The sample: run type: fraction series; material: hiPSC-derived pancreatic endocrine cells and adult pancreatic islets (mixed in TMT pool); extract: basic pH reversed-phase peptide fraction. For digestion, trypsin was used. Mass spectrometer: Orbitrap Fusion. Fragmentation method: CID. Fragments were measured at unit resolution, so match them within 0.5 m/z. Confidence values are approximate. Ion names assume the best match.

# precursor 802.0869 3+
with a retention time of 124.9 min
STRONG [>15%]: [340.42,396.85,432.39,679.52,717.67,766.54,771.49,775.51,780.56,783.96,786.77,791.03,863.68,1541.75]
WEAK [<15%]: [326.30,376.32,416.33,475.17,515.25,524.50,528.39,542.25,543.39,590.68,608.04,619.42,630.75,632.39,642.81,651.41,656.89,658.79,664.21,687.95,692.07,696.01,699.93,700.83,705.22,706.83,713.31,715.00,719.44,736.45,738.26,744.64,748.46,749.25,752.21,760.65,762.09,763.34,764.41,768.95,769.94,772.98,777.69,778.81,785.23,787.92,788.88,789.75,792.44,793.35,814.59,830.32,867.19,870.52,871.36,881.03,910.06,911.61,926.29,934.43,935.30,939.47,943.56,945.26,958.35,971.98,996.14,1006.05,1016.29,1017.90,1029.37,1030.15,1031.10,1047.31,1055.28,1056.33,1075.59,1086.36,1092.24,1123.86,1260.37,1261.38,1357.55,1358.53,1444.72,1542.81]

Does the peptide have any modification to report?
Yes, it carries a TMT 6/10/11-plex tag on the N-terminus.

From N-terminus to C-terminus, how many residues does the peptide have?
The peptide is 21 residues long.

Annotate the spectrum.
416.33  y(3) +LQR
830.32  y(7)
1357.55  y(12)
679.52  y(12)(2+)
1444.72  y(13) +S
1541.75  y(14) +P
771.49  y(14)(2+)
863.68  y(16)(2+) +LA
542.25  b(4)
340.42  b(5)(2+) +H
792.44  b(6) +L
396.85  b(6)(2+)
432.39  b(7)(2+) +A
656.89  b(12)(2+)
881.03  b(16)(2+)
651.41  a(5)
543.39  b(4) isotope
1358.53  y(12) isotope
1542.81  y(14) isotope

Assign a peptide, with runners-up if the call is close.
(tmt)-APSGHLAPSPPAFDGELDLQR
Confidence in the match: 0.99

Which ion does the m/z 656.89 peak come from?
mz=656.89; ion=b(12)(2+); description=the first 12 residues (APSGHLAPSPPA), charge 2+